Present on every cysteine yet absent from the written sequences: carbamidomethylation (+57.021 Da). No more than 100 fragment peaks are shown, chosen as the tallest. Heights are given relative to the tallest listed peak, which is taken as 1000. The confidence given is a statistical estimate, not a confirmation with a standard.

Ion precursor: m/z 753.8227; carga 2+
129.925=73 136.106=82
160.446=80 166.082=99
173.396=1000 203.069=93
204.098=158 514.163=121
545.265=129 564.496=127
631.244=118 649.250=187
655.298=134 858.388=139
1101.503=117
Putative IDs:
1. EEM[+15.9949]SGVGGPSGDLANA: low
Marked peaks: 204.098 -> y2 | 631.244 -> b6-H2O | 649.250 -> b6 | 858.388 -> y10 | 1101.503 -> y13

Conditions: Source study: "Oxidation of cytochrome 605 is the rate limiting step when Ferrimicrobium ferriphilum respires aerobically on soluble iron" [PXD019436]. Organism(s): Ferrimicrobium acidiphilum DSM 19497. The sample: run type: fraction series; strain: DSM 19497; material: cells; fraction: basic reverse phase fraction 02. The digest was prepared with trypsin. Fragment spectra were generated by HCD and measured on Orbitrap Fusion.